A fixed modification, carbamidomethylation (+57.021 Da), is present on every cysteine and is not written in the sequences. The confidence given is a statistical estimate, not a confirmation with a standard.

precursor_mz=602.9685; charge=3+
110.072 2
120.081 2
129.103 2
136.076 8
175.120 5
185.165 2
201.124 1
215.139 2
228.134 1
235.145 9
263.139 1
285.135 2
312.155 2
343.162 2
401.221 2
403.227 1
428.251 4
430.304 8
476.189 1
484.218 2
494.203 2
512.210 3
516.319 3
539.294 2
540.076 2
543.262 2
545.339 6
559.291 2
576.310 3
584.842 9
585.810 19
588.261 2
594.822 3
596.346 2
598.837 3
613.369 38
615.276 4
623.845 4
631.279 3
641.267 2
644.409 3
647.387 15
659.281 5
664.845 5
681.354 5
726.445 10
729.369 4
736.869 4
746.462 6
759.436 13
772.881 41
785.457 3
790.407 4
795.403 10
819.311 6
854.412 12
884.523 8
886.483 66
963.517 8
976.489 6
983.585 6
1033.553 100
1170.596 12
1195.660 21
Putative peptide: VYSEGTHFCIPLVER, 99%
Mods: only the fixed ones
Calculated monoisotopic mass: 1805.8771 Da
Explained intensity: 61%
Backbone bonds with an ion: 12 of 14
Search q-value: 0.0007
Source protein: Prohibitin (BN1205_022550, B9PGD2)
Position in protein: 55-69
Order taken from the database: G5-T6, V13-E14
Fragment ions: y1 175.120 | y3 403.227 | y4 516.319 | y5 613.369 | y6 726.445 | y7 886.483 | y8 1033.553 | y9(2+) 585.810 | y11(2+) 664.845 | y12(2+) 729.369 | y13(2+) 772.881 | y14(2+) 854.412 | b2 263.139 | y5-NH3 596.346 | a2 235.145 | HF internal 285.135 | immonium H 110.072 | immonium F 120.081 | immonium Y 136.076

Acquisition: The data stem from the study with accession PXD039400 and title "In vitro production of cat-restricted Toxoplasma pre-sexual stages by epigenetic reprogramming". The study covers Homo sapiens and Toxoplasma gondii RH. Sample conditions: strain: RH AP2XII-1 mAID / AP2XI-2 mAID; material: infected human foreskin fibroblast cells; genotype: AP2XII-1 and AP2XI-2 conditional double knockdown (auxin-inducible degron); treatment: indole-3-acetic acid (AP2 depletion); time: 48 h; medium: DMEM with 10% fetal bovine serum. Protease for the digest: trypsin. Instrument of acquisition: Q Exactive HF.